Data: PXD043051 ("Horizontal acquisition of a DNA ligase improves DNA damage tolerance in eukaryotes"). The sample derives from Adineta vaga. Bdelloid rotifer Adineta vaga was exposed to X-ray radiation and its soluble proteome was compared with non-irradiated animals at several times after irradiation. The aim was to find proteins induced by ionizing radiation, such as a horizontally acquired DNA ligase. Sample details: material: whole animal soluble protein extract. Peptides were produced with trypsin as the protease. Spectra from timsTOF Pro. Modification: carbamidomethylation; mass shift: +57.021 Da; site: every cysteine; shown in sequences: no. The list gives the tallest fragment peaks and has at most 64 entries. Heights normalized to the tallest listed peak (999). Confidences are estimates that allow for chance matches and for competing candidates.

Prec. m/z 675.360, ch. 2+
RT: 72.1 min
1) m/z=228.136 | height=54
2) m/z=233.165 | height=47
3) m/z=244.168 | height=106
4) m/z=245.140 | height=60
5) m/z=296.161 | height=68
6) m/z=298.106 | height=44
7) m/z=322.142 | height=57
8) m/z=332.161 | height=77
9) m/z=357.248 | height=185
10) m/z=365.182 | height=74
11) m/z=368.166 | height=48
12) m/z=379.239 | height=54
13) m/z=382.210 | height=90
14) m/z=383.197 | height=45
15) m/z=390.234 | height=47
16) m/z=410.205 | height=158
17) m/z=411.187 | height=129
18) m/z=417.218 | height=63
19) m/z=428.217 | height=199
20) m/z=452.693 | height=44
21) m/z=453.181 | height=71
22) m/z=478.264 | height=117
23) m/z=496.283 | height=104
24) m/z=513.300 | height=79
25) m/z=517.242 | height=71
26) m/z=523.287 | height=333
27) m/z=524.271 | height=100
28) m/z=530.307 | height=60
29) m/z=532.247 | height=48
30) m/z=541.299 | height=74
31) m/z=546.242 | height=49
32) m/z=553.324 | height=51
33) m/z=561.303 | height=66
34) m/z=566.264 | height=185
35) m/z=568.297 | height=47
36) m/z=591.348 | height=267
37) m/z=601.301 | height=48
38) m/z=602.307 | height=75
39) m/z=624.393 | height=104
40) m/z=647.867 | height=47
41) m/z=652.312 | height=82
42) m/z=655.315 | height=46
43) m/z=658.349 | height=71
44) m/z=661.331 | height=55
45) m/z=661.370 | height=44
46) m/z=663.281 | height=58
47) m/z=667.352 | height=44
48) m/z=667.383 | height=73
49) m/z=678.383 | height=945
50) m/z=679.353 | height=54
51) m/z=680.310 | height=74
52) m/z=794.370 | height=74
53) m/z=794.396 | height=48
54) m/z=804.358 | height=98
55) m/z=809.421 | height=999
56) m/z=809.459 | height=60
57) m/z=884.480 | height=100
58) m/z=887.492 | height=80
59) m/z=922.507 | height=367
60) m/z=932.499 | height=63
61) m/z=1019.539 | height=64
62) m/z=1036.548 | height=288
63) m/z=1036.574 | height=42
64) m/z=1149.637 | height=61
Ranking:
1) EALNLMSAYLPK (99%)
Elemental formula: C61H100N14O18S | Monoisotopic mass: 1348.7061 Da | Share of listed intensity explained: 63% | Bonds covered: 8 of 11 | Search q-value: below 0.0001
Fragment matches: y2 244.168, y3 357.248, y5 591.348, y6 678.383, y7 809.421, y8 922.507, y9 1036.548, y10 1149.637, b4 428.217, b5 541.299, y9-NH3 1019.539, b3-H2O 296.161, b4-H2O 410.205, b4-NH3 411.187, b5-H2O 523.287, b5-NH3 524.271, b6-NH3 655.315, a5 513.300, int. LN 228.136, int. SAY 322.142, int. LMS 332.161, int. MSAY 453.181